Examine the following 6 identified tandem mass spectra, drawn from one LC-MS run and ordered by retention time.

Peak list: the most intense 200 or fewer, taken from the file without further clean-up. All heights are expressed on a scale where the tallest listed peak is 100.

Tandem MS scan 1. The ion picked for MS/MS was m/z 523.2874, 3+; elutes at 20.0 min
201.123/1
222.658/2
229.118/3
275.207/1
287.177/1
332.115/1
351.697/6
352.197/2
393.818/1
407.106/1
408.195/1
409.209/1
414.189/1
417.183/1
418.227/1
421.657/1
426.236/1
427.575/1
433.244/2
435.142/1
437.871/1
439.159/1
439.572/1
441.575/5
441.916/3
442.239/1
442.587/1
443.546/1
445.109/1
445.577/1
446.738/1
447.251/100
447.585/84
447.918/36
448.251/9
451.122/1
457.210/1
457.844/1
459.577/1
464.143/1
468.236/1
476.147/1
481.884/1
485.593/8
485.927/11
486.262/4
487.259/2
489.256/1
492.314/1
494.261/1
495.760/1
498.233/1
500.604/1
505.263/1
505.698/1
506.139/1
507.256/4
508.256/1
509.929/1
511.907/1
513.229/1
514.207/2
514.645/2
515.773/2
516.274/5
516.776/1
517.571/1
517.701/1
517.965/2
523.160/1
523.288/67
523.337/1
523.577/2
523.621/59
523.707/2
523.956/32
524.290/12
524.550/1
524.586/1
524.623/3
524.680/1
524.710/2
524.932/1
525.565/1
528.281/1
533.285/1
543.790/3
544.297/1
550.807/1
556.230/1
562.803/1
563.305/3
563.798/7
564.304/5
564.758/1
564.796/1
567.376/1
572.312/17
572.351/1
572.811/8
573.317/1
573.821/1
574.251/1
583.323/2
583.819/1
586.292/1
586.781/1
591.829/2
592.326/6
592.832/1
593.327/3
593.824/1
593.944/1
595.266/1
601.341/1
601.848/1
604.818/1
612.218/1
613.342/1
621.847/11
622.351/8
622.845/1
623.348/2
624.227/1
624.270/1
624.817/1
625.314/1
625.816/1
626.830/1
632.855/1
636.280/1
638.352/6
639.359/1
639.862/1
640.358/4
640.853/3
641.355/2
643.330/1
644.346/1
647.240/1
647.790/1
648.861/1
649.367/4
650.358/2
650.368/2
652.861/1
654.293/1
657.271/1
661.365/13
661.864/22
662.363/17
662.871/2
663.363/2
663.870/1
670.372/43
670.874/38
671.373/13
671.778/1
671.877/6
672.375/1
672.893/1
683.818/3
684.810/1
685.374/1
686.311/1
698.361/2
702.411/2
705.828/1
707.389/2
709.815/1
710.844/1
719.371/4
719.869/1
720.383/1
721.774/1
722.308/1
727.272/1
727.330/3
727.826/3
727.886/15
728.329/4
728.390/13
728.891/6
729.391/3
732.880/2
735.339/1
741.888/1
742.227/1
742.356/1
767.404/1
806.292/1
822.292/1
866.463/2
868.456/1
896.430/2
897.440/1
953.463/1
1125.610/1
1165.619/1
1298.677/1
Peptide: LDPVIGRDEEIRR
Reliability: 99%
Molecular formula: C66H114N22O22
Fragment matches: [(222.66, "y3 2+"), (287.18, "y4 2+"), (351.70, "y5 2+"), (409.21, "y6 2+"), (487.26, "y7 2+"), (515.77, "y8 2+"), (572.31, "y9 2+"), (621.85, "y10 2+"), (670.37, "y11 2+"), (447.25, "y11 3+"), (727.89, "y12 2+"), (485.59, "y12 3+"), (229.12, "b2"), (866.46, "b8"), (507.26, "y8-NH3 2+"), (1125.61, "y9-H2O"), (563.31, "y9-H2O 2+"), (563.80, "y9-NH3 2+"), (613.34, "y10-NH3 2+"), (661.37, "y11-H2O 2+"), (661.86, "y11-NH3 2+"), (719.37, "y12-NH3 2+"), (489.26, "b9-H2O 2+"), (201.12, "a2"), (523.29, "p 3+"), (442.24, "int. IGRD"), (352.20, "y5 2+ isotope"), (447.59, "y11 3+ isotope"), (447.92, "y11 3+ 2nd isotope"), (448.25, "y11 3+ 3rd isotope"), (485.93, "y12 3+ isotope"), (486.26, "y12 3+ 2nd isotope"), (523.62, "p 3+ isotope"), (523.96, "p 3+ 2nd isotope"), (524.29, "p 3+ 3rd isotope"), (564.30, "y9-NH3 2+ isotope"), (572.81, "y9 2+ isotope"), (573.32, "y9 2+ 2nd isotope"), (573.82, "y9 2+ 3rd isotope"), (622.35, "y10 2+ isotope"), (662.36, "y11-NH3 2+ isotope"), (662.87, "y11-NH3 2+ 2nd isotope"), (670.87, "y11 2+ isotope"), (671.37, "y11 2+ 2nd isotope"), (671.88, "y11 2+ 3rd isotope"), (719.87, "y12-NH3 2+ isotope"), (728.39, "y12 2+ isotope"), (728.89, "y12 2+ 2nd isotope"), (729.39, "y12 2+ 3rd isotope")]

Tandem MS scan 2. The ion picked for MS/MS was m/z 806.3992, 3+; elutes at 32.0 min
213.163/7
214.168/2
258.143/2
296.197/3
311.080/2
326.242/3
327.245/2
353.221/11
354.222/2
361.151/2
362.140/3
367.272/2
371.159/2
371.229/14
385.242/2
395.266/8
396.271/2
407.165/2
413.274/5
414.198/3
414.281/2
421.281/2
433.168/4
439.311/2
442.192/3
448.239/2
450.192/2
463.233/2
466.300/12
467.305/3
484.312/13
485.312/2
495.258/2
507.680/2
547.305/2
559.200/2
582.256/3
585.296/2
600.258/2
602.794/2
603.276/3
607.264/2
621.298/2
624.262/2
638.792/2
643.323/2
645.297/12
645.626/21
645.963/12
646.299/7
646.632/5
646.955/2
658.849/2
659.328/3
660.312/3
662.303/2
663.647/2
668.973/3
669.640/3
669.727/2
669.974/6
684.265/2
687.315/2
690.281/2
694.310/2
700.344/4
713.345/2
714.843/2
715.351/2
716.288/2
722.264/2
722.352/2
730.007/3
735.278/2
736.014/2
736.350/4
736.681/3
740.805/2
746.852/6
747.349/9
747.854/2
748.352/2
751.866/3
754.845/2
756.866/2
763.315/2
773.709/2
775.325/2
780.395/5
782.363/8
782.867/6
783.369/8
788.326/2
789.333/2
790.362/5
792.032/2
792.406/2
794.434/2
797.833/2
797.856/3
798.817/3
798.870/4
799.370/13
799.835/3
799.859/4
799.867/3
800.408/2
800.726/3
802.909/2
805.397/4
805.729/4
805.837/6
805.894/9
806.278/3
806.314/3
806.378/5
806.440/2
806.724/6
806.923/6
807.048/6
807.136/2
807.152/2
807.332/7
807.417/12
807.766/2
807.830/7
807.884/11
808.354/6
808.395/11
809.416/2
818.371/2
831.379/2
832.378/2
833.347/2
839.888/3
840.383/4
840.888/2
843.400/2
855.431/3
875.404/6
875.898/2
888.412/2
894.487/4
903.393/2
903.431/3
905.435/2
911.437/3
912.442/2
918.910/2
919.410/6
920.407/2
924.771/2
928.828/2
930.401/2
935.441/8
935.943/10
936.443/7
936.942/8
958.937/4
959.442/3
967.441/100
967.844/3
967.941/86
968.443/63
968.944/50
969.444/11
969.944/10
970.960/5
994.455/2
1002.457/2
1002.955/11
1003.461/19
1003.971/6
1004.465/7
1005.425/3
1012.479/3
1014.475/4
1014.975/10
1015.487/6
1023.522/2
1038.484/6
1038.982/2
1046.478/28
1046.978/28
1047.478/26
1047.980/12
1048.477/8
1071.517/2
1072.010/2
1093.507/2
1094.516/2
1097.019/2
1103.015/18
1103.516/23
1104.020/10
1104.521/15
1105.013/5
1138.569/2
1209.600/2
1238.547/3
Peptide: VIISAPSADAPM[Oxidation]FVM[Oxidation]GVNHETAK
Reliability: 99%
Molecular formula: C105H169N27O34S2 | Protein: Glyceraldehyde-3-phosphate dehydrogenase (gapA, A0A1G5HCQ8) | Protein positions: 118-140
Fragment matches: [(448.24, "y4"), (585.30, "y5"), (855.43, "y8"), (1002.46, "y9"), (746.85, "y13 2+"), (782.36, "y14 2+"), (839.89, "y15 2+"), (875.40, "y16 2+"), (918.91, "y17 2+"), (967.44, "y18 2+"), (1002.96, "y19 2+"), (1046.48, "y20 2+"), (1103.02, "y21 2+"), (213.16, "b2"), (326.24, "b3"), (413.27, "b4"), (484.31, "b5"), (780.40, "y7-H2O"), (807.88, "y15-CH4SO 2+"), (831.38, "y15-NH3 2+"), (843.40, "y16-CH4SO 2+"), (935.44, "y18-CH4SO 2+"), (958.94, "y18-NH3 2+"), (970.96, "y19-CH4SO 2+"), (994.46, "y19-NH3 2+"), (1014.48, "y20-CH4SO 2+"), (395.27, "b4-H2O"), (466.30, "b5-H2O"), (800.41, "p-H2O 3+"), (800.73, "p-NH3 3+"), (385.24, "int. IISA"), (442.19, "int. PSADA"), (214.17, "b2 isotope"), (396.27, "b4-H2O isotope"), (414.28, "b4 isotope"), (467.31, "b5-H2O isotope"), (485.31, "b5 isotope"), (747.35, "y13 2+ isotope"), (747.85, "y13 2+ 2nd isotope"), (748.35, "y13 2+ 3rd isotope"), (782.87, "y14 2+ isotope"), (783.37, "y14 2+ 2nd isotope"), (840.38, "y15 2+ isotope"), (840.89, "y15 2+ 2nd isotope"), (875.90, "y16 2+ isotope"), (935.94, "y18-CH4SO 2+ isotope"), (936.44, "y18-CH4SO 2+ 2nd isotope"), (936.94, "y18-CH4SO 2+ 3rd isotope"), (959.44, "y18-NH3 2+ isotope"), (967.94, "y18 2+ isotope"), (968.44, "y18 2+ 2nd isotope"), (968.94, "y18 2+ 3rd isotope"), (1003.46, "y19 2+ isotope"), (1003.97, "y19 2+ 2nd isotope"), (1004.47, "y19 2+ 3rd isotope"), (1046.98, "y20 2+ isotope"), (1047.48, "y20 2+ 2nd isotope"), (1047.98, "y20 2+ 3rd isotope"), (1103.52, "y21 2+ isotope"), (1104.02, "y21 2+ 2nd isotope"), (1104.52, "y21 2+ 3rd isotope")]

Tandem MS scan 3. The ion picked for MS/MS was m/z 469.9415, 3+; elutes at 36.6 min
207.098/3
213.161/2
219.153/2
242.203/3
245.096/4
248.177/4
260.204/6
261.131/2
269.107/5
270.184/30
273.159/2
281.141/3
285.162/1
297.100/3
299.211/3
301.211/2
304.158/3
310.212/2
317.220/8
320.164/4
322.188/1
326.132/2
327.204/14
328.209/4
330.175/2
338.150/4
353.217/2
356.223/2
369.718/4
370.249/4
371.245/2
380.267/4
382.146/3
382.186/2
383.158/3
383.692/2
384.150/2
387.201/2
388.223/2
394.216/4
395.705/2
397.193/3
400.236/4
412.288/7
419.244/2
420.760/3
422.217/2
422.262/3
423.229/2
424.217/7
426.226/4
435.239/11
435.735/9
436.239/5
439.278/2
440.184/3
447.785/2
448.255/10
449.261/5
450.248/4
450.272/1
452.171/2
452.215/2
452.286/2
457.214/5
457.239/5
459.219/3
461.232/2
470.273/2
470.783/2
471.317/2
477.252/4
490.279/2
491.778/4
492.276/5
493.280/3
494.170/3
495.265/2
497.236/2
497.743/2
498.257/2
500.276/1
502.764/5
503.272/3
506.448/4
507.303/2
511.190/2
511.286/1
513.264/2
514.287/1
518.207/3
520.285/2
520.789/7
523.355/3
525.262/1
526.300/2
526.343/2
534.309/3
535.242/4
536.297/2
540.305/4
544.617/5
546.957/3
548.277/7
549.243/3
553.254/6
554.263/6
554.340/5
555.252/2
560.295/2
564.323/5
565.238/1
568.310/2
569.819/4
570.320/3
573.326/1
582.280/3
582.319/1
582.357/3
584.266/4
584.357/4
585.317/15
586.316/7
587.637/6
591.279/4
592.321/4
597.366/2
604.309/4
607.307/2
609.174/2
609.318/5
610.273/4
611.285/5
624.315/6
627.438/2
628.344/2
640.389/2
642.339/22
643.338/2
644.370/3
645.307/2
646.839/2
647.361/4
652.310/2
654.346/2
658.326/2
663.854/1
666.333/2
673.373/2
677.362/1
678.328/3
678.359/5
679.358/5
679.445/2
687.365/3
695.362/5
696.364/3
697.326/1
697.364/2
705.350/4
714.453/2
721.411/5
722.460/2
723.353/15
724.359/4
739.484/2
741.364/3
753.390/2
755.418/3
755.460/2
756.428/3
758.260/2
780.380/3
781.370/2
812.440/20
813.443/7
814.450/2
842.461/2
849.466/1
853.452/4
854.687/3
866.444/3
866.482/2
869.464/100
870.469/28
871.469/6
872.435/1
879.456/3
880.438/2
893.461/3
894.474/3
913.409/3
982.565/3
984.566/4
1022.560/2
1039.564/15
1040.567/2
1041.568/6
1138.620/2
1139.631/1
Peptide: VGIVGIGGLGHMGIK
Reliability: 99%
Molecular formula: C63H110N18O16S
Fragment matches: [(317.22, "y3"), (448.26, "y4"), (585.32, "y5"), (642.34, "y6"), (755.42, "y7"), (812.44, "y8"), (869.46, "y9"), (435.24, "y9 2+"), (982.57, "y10"), (491.78, "y10 2+"), (1039.56, "y11"), (520.29, "y11 2+"), (1138.62, "y12"), (569.82, "y12 2+"), (270.18, "b3"), (1022.56, "y11-NH3"), (213.16, "int. IV"), (269.11, "int. HM"), (327.20, "int. GIVG"), (328.21, "int. GIVG isotope"), (449.26, "y4 isotope"), (570.32, "y12 2+ isotope"), (586.32, "y5 isotope"), (643.34, "y6 isotope"), (813.44, "y8 isotope"), (814.45, "y8 2nd isotope"), (870.47, "y9 isotope"), (871.47, "y9 2nd isotope"), (1040.57, "y11 isotope"), (1139.63, "y12 isotope")]

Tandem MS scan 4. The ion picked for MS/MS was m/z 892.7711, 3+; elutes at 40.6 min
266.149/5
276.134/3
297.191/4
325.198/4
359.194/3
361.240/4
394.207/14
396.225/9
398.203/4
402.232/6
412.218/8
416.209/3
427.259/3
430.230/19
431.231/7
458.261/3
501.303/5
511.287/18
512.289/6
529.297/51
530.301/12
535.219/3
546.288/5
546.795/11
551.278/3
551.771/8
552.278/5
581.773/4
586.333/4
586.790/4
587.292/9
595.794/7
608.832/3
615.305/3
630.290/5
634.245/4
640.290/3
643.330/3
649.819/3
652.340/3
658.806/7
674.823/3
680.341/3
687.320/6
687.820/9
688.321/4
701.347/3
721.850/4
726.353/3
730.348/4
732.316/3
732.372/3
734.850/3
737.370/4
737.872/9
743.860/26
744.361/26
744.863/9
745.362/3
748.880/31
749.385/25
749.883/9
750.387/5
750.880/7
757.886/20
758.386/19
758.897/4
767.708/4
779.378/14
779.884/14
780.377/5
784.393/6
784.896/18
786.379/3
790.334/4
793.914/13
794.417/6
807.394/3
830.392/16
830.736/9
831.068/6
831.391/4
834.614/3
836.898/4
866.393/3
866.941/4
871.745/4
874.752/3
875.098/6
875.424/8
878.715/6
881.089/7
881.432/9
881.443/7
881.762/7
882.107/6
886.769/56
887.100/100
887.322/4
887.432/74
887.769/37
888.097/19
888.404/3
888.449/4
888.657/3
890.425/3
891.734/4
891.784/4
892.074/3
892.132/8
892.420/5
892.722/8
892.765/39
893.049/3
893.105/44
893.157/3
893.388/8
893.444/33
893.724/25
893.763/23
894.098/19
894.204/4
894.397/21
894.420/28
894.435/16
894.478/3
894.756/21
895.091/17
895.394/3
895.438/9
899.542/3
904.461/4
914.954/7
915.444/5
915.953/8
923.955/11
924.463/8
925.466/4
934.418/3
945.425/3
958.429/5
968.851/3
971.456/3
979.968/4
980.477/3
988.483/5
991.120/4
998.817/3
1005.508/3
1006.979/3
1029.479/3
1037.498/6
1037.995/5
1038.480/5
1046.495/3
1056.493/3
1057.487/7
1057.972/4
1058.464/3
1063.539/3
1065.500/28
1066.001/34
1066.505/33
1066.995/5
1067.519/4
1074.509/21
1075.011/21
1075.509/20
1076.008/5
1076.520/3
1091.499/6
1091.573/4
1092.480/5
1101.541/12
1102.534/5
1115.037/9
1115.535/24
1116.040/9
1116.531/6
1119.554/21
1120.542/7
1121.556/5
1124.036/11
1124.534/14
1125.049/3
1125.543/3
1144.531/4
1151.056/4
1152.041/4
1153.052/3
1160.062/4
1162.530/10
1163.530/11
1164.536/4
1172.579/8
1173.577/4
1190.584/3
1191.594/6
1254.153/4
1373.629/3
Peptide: GLSTAVGDEGGFAPNLAGGTEDALDTIK
Reliability: 90%
Molecular formula: C114H182N30O44 | Protein: Enolase (eno, A0A1G5J9T9) | Protein positions: 196-223
Fragment matches: [(361.24, "y3"), (904.46, "y8"), (1005.51, "y9"), (1119.55, "y11"), (1190.58, "y12"), (595.79, "y12 2+"), (652.34, "y13 2+"), (757.89, "y15 2+"), (866.94, "y17 2+"), (923.96, "y19 2+"), (988.48, "y20 2+"), (1074.51, "y22 2+"), (1124.04, "y23 2+"), (359.19, "b4"), (430.23, "b5"), (529.30, "b6"), (701.35, "b8"), (830.39, "b9"), (1091.50, "b12"), (1162.53, "b13"), (1373.63, "b15"), (458.26, "y4-H2O"), (1101.54, "y11-H2O"), (551.28, "y11-H2O 2+"), (551.77, "y11-NH3 2+"), (1172.58, "y12-H2O"), (586.79, "y12-H2O 2+"), (587.29, "y12-NH3 2+"), (643.33, "y13-H2O 2+"), (748.88, "y15-H2O 2+"), (784.39, "y16-H2O 2+"), (784.90, "y16-NH3 2+"), (914.95, "y19-H2O 2+"), (915.44, "y19-NH3 2+"), (979.97, "y20-NH3 2+"), (1037.50, "y21-NH3 2+"), (1065.50, "y22-H2O 2+"), (1115.04, "y23-H2O 2+"), (1115.54, "y23-NH3 2+"), (1151.06, "y24-NH3 2+"), (412.22, "b5-H2O"), (511.29, "b6-H2O"), (1144.53, "b13-H2O"), (402.23, "a5"), (501.30, "a6"), (886.77, "p-H2O 3+"), (887.10, "p-NH3 3+"), (892.77, "p 3+"), (276.13, "int. GFA"), (396.23, "int. APNL"), (431.23, "b5 isotope"), (512.29, "b6-H2O isotope"), (530.30, "b6 isotope"), (552.28, "y11-NH3 2+ isotope"), (749.39, "y15-H2O 2+ isotope"), (749.88, "y15-H2O 2+ 2nd isotope"), (750.39, "y15-H2O 2+ 3rd isotope"), (758.39, "y15 2+ isotope"), (831.39, "b9 isotope"), (887.43, "p-NH3 3+ isotope"), (887.77, "p-NH3 3+ 2nd isotope"), (888.10, "p-NH3 3+ 3rd isotope"), (893.11, "p 3+ isotope"), (893.44, "p 3+ 2nd isotope"), (915.95, "y19-NH3 2+ isotope"), (924.46, "y19 2+ isotope"), (980.48, "y20-NH3 2+ isotope"), (1038.00, "y21-NH3 2+ isotope"), (1066.00, "y22-H2O 2+ isotope"), (1066.51, "y22-H2O 2+ 2nd isotope"), (1075.01, "y22 2+ isotope"), (1075.51, "y22 2+ 2nd isotope"), (1076.01, "y22 2+ 3rd isotope"), (1116.04, "y23-NH3 2+ isotope"), (1124.53, "y23 2+ isotope"), (1163.53, "b13 isotope"), (1164.54, "b13 2nd isotope"), (1173.58, "y12-H2O isotope")]

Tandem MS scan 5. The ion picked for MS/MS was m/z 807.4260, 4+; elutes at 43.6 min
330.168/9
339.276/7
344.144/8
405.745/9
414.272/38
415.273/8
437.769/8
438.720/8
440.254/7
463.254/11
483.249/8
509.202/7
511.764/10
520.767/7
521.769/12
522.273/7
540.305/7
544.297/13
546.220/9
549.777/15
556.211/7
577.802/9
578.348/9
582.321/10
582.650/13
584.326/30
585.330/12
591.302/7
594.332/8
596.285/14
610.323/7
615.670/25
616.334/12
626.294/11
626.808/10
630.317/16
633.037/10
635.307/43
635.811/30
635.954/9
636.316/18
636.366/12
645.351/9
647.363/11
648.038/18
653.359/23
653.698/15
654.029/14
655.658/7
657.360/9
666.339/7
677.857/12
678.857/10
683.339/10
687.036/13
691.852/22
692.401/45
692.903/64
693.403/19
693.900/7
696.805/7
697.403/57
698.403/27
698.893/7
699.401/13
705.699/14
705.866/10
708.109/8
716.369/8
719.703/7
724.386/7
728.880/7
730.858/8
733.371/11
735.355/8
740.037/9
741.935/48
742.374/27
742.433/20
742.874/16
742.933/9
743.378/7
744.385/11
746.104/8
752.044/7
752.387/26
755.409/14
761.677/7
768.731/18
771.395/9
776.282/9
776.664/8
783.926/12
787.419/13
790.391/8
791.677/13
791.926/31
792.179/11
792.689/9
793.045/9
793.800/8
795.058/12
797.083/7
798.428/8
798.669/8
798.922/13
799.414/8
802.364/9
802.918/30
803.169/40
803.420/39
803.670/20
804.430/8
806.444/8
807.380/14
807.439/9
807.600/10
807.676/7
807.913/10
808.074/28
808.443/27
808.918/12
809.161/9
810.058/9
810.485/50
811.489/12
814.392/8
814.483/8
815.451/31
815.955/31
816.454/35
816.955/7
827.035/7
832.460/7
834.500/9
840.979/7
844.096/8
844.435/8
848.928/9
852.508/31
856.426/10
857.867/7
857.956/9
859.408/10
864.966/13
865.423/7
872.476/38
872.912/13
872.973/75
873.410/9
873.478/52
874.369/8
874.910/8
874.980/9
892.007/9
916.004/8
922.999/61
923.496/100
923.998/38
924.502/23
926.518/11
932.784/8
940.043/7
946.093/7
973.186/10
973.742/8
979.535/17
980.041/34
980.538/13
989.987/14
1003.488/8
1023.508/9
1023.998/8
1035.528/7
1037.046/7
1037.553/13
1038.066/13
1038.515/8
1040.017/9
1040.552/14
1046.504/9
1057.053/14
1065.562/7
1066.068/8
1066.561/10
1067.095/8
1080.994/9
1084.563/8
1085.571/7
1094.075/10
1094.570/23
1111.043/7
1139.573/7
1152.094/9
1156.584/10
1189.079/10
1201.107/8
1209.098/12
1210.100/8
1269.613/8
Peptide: KPLNMILDDGGDLTNMVIDRYPELVPGIK
Reliability: 90%
Molecular formula: C143H236N36O44S2 | Protein: Adenosylhomocysteinase (ahcY, A0ABY0L747) | Protein positions: 129-157
Fragment matches: [(414.27, "y4"), (852.51, "y8"), (815.45, "y14 2+"), (872.48, "y15 2+"), (923.00, "y16 2+"), (615.67, "y16 3+"), (979.54, "y17 2+"), (653.36, "y17 3+"), (1037.05, "y18 2+"), (1065.56, "y19 2+"), (1094.08, "y20 2+"), (1209.10, "y22 2+"), (844.10, "y23 3+"), (584.33, "b5"), (697.40, "b6"), (810.49, "b7"), (405.75, "b7 2+"), (463.25, "b8 2+"), (1040.55, "b9"), (520.77, "b9 2+"), (577.80, "b11 2+"), (1269.61, "b12"), (635.31, "b12 2+"), (691.85, "b13 2+"), (742.37, "b14 2+"), (799.41, "b15 2+"), (834.50, "y8-H2O"), (1057.05, "y19-NH3 2+"), (1023.51, "b9-NH3"), (511.76, "b9-H2O 2+"), (626.29, "b12-H2O 2+"), (626.81, "b12-NH3 2+"), (683.34, "b13-NH3 2+"), (733.37, "b14-H2O 2+"), (790.39, "b15-H2O 2+"), (802.92, "p-H2O 4+"), (803.17, "p-NH3 4+"), (344.14, "int. LDD"), (415.27, "y4 isotope"), (585.33, "b5 isotope"), (635.81, "b12 2+ isotope"), (636.32, "b12 2+ 2nd isotope"), (653.70, "y17 3+ isotope"), (654.03, "y17 3+ 2nd isotope"), (698.40, "b6 isotope"), (699.40, "b6 2nd isotope"), (742.87, "b14 2+ isotope"), (743.38, "b14 2+ 2nd isotope"), (803.42, "p-NH3 4+ isotope"), (803.67, "p-NH3 4+ 2nd isotope"), (811.49, "b7 isotope"), (815.96, "y14 2+ isotope"), (816.45, "y14 2+ 2nd isotope"), (816.96, "y14 2+ 3rd isotope"), (844.44, "y23 3+ isotope"), (872.97, "y15 2+ isotope"), (873.48, "y15 2+ 2nd isotope"), (923.50, "y16 2+ isotope"), (924.00, "y16 2+ 2nd isotope"), (924.50, "y16 2+ 3rd isotope"), (980.04, "y17 2+ isotope"), (980.54, "y17 2+ 2nd isotope"), (1037.55, "y18 2+ isotope"), (1066.07, "y19 2+ isotope"), (1066.56, "y19 2+ 2nd isotope"), (1094.57, "y20 2+ isotope")]

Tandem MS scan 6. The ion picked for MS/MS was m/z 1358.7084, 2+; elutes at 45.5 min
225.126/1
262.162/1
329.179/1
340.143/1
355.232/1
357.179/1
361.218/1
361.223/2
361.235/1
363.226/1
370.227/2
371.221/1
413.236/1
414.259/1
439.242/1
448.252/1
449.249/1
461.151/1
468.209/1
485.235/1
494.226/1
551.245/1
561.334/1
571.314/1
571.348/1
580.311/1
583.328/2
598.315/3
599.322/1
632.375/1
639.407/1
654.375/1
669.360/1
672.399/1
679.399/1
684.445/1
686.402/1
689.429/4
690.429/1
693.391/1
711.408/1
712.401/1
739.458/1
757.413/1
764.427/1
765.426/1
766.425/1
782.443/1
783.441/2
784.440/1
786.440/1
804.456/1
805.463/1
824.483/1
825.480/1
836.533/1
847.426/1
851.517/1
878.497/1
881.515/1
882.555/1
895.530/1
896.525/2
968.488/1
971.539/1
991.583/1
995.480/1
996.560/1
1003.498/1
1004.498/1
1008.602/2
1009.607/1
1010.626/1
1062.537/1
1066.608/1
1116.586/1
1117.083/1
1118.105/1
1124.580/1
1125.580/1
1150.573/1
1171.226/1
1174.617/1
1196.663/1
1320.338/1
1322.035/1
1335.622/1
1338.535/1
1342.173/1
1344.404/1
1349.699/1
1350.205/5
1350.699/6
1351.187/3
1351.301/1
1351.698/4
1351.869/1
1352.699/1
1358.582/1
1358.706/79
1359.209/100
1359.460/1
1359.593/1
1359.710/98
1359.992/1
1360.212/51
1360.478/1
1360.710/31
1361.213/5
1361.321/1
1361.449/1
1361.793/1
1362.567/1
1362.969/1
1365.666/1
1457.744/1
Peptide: QLQDIIAILGMEELSEEDKLSVSR
Reliability: 99%
Molecular formula: C116H198N30O42S | Protein: ATP synthase subunit beta (atpD, A0AAI8GB24) | Protein positions: 409-432
Fragment matches: [(361.22, "y3"), (448.25, "y4"), (561.33, "y5"), (689.43, "y6"), (804.46, "y7"), (1062.54, "y9"), (1003.50, "y18 2+"), (1116.59, "y20 2+"), (485.24, "b4"), (598.32, "b5"), (711.41, "b6"), (782.44, "b7"), (895.53, "b8"), (1008.60, "b9"), (1196.66, "b11"), (672.40, "y6-NH3"), (786.44, "y7-H2O"), (225.13, "b2-NH3"), (468.21, "b4-NH3"), (580.31, "b5-H2O"), (693.39, "b6-H2O"), (764.43, "b7-H2O"), (878.50, "b8-NH3"), (991.58, "b9-NH3"), (1349.70, "p-H2O 2+"), (1350.21, "p-NH3 2+"), (1358.71, "p 2+"), (355.23, "int. AILG"), (413.24, "int. DIIA"), (461.15, "int. SEED"), (599.32, "b5 isotope"), (690.43, "y6 isotope"), (765.43, "b7-H2O isotope"), (805.46, "y7 isotope"), (1009.61, "b9 isotope"), (1117.08, "y20 2+ isotope"), (1350.70, "p-NH3 2+ isotope"), (1359.21, "p 2+ isotope"), (1359.71, "p 2+ 2nd isotope"), (1360.21, "p 2+ 3rd isotope")]

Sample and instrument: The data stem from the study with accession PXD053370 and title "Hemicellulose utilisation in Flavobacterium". Organism(s): Flavobacterium sp. F52. Recorded for this sample: material: whole cells; medium: minimal A medium with glucose. Digested with trypsin. The experiment used Orbitrap Fusion as its mass spectrometer.